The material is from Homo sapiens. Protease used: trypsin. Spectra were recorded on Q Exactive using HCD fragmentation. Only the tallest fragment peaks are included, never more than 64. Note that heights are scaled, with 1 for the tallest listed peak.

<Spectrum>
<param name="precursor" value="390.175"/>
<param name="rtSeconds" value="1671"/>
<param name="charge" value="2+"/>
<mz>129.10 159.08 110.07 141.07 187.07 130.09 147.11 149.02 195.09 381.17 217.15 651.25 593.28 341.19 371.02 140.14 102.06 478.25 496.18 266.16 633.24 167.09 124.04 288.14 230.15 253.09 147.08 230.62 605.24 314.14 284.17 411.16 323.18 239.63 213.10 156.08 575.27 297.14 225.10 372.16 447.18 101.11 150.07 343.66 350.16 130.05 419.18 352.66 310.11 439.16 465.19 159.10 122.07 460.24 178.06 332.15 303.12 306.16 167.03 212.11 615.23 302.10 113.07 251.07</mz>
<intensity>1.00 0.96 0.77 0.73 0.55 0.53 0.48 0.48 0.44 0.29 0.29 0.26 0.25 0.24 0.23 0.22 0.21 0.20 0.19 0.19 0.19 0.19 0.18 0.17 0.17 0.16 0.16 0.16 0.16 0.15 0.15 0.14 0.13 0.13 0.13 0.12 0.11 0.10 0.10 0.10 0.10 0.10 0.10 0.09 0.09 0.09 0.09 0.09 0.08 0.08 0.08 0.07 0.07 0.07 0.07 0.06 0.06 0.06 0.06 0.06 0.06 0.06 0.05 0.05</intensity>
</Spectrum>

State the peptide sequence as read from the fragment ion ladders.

Precursor neutral mass is 778.335 Da (m/z 390.175, charge state 2+).

The y series goes from the C-terminus, and its starting value is water plus a proton (19.018):
y1 147.11: +128.09 = K
y2 284.17: +137.06 = H
y3 341.19: +57.02 = G
y4 478.25: +137.06 = H
y5 593.28: +115.03 = D
Taking the last y ion from MH+ leaves 186.06 = maybe W, or A + D, or E + G; order not shown

b series, reading in from the N-terminus, initial value a proton (1.007):
b 187.07: +186.06 = maybe W, or A + D, or E + G; order not shown
b 302.10: +115.03 = D
b 439.16: +137.06 = H
b 496.18: +57.02 = G
b 633.24: +137.06 = H
Remainder from the last b ion to MH+ minus water: 128.09 = K

So far the sequence reads <gap 186.06>DHGHK, with masses in place of the unread parts.

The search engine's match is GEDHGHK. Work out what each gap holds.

The gap of 186.06 is GE, calculated 186.064.
Its calculated mass is 778.336 Da, and the precursor gives 778.335.

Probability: 95%
Marked peaks:
- K immonium, 101.11
- E immonium, 102.06
- H immonium, 110.07
- y1-H2O, 129.10
- y1-NH3, 130.09
- y1, 147.11
- a2, 159.08
- internal HG-CO, 167.09
- b2, 187.07
- internal HG, 195.09
- internal DH-CO, 225.10
- y4 2+, 239.63
- internal DH, 253.09
- y2-H2O, 266.16
- y2, 284.17
- y5-H2O 2+, 288.14
- y5 2+, 297.14
- b3, 302.10
- internal DHG, 310.11
- y3-H2O, 323.18
- internal HGH, 332.15
- y3, 341.19
- y6-H2O 2+, 352.66
- p-H2O 2+, 381.17
- a4, 411.16
- b4, 439.16
- internal DHGH, 447.18
- y4-H2O, 460.24
- y4, 478.25
- b5, 496.18
- y5-H2O, 575.27
- y5, 593.28
- a6, 605.24
- b6-H2O, 615.23
- b6, 633.24